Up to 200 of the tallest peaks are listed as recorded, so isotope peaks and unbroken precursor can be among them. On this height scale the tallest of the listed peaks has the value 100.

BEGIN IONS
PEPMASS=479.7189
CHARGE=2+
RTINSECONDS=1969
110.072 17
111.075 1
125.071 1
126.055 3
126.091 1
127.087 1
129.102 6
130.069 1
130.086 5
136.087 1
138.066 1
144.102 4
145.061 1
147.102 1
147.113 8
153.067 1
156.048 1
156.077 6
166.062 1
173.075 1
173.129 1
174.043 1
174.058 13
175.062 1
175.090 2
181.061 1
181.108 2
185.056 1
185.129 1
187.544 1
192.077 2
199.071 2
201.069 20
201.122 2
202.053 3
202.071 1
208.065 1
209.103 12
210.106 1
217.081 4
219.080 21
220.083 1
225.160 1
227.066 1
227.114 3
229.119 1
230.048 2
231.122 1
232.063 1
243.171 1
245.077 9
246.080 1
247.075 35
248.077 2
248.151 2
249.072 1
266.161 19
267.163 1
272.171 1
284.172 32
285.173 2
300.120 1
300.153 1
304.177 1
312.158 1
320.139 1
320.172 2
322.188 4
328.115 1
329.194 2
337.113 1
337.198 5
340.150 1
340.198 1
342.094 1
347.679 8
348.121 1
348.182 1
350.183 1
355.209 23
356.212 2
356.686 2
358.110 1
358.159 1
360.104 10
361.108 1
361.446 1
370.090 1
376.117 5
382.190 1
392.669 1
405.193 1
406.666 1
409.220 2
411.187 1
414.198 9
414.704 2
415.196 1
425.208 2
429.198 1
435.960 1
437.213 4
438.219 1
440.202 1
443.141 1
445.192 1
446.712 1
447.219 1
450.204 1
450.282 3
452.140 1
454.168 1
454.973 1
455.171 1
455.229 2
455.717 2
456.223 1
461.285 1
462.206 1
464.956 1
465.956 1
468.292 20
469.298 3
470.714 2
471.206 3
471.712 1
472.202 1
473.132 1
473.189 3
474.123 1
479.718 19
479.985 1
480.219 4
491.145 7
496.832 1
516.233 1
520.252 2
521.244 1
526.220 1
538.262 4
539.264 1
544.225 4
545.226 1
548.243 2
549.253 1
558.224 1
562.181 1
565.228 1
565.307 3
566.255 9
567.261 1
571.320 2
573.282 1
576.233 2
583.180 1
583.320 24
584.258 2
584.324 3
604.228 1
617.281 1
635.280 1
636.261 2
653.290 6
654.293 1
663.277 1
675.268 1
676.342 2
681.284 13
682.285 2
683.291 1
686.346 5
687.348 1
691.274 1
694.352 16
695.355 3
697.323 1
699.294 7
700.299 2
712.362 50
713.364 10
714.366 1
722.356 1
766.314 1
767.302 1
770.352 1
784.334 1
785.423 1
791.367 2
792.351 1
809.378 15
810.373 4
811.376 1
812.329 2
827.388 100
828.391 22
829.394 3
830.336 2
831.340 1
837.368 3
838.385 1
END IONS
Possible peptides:
* MDEDIAHK, confident, 99%
Mods: none; Calculated monoisotopic mass: 957.4226 Da; Mass error: +0.7 ppm; Explained intensity: 75%; Protein match: Glutamate receptor ionotropic, delta-1 (GRID1, Q9ULK0); Location: 884-891; Species: Homo sapiens
Labelled peaks:
- Imm-H, 110.072
- Imm-H M+1, 111.075
- y1-H2O+, 129.102
- y1-NH3+, 130.086
- y1+, 147.113
- int(AH-CO), 181.108
- int(IA), 185.129
- int(DI-CO), 201.122
- int(AH), 209.103
- int(AH) M+1, 210.106
- int(DE-CO), 217.081
- a2+, 219.080
- a2+ M+1, 220.083
- int(DE-H2O), 227.066
- int(DI), 229.119
- int(DE), 245.077
- int(DE) M+1, 246.080
- b2+, 247.075
- b2+ M+1, 248.077
- y2-H2O+, 266.161
- y2-H2O+ M+1, 267.163
- y2+, 284.172
- y2+ M+1, 285.173
- int(DIA), 300.153
- int(IAH), 322.188
- y3-H2O+, 337.198
- int(EDI-H2O), 340.150
- int(DED-H2O), 342.094
- y6-H2O++, 347.679
- a3+, 348.121
- y6-H2O++ M+1, 348.182
- y3+, 355.209
- y3+ M+1, 356.212
- y6++, 356.686
- b3-H2O+, 358.110
- int(EDI), 358.159
- int(DED), 360.104
- int(DED) M+1, 361.108
- b3+, 376.117
- y7-H2O++, 405.193
- b7++, 406.666
- y7++, 414.198
- y7++ M+1, 414.704
- int(EDIA), 429.198
- int(DIAH), 437.213
- int(DIAH) M+1, 438.219
- y4-H2O+, 450.282
- y4+, 468.292
- y4+ M+1, 469.298
- precursor-H2O++, 470.714
- precursor-NH3++, 471.206
- precursor-NH3++ M+1, 471.712
- b4-H2O+, 473.132
- int(DEDI), 473.189
- precursor++, 479.718
- precursor++ M+1, 480.219
- b4+, 491.145
- y5-H2O+, 565.307
- a5+, 576.233
- y5+, 583.320
- y5+ M+1, 584.324
- b5+, 604.228
- b6+, 675.268
- y6-H2O+, 694.352
- y6-H2O+ M+1, 695.355
- y6+, 712.362
- y6+ M+1, 713.364
- y6+ M+2, 714.366
- a7+, 784.334
- y7-H2O+, 809.378
- b7+, 812.329
- y7+, 827.388
- y7+ M+1, 828.391
- y7+ M+2, 829.394

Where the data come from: Sample origin: Homo sapiens. Fragmentation was done with HCD.